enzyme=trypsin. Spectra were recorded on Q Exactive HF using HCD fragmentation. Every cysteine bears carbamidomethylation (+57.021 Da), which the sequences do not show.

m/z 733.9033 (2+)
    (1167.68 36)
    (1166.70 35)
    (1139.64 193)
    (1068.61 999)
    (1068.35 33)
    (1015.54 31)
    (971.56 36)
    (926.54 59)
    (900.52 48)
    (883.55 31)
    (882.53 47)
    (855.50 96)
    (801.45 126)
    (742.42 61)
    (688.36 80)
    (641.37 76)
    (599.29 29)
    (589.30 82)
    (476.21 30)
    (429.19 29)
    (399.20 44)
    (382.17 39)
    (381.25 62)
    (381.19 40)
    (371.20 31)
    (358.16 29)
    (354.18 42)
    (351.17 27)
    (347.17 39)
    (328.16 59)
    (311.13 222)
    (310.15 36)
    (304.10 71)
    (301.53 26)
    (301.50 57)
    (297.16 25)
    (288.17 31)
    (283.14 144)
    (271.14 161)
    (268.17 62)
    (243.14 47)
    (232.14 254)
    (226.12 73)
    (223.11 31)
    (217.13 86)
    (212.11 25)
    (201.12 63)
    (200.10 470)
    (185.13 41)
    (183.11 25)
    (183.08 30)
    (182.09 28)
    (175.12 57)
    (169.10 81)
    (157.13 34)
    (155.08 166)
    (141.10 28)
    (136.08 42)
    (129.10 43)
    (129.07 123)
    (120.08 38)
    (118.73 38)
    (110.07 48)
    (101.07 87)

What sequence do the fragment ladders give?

Given a precursor m/z of 733.9033 and a charge of 2+, the neutral mass equals 1465.792 Da.

The y series is read from the C-terminus and starts from water plus a proton (19.018):
y1 175.12: +156.10 = R
y2 232.14: +57.02 = G
y3 347.17: +115.03 = D
y4 476.21: +129.04 = E
y5 589.30: +113.09 = L/I
y6 688.36: +99.06 = V
y7 801.45: +113.09 = L/I
y8 900.52: +99.07 = V
y9 971.56: +71.04 = A
y10 1068.61: +97.05 = P
y11 1139.64: +71.03 = A
Whole peptide (MH+) minus the last y ion: 327.16 = an unresolved gap

b series (read from the N-terminus; start 1.007, a proton):
b 129.07: +128.06 = a gap consistent with Q, or A + G
b 200.10: +71.03 = A
b 328.16: +128.06 = Q
b 399.20: +71.04 = A

That gives {128.06}AQAPAVLVLEDGR; these steps do not settle the rest. Read L as L or I.

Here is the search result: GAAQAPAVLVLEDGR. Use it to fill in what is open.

GA weighs 128.059, for the gap of 128.06.
Calculated mass 1465.789 Da; observed 1465.792 Da.

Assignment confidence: 0.99
Assignments: 1068.61 -> y10 | 200.10 -> b3 | 232.14 -> y2 | 311.13 -> b4-NH3 | 1139.64 -> y11 | 271.14 -> internal AAQ | 801.45 -> y7 | 129.07 -> b2 | 101.07 -> a2 | 589.30 -> y5 | 169.10 -> internal AP | 688.36 -> y6 | 268.17 -> internal PAV | 381.25 -> internal PAVL | 328.16 -> b4 | 175.12 -> y1 | 900.52 -> y8 | 399.20 -> b5 | 381.19 -> b5-H2O | 382.17 -> b5-NH3 | 347.17 -> y3 | 310.15 -> b4-H2O | 971.56 -> y9 | 371.20 -> a5 | 476.21 -> y4 | 358.16 -> internal LED | 141.10 -> internal AP-CO | 182.09 -> b3-H2O | 297.16 -> internal QAP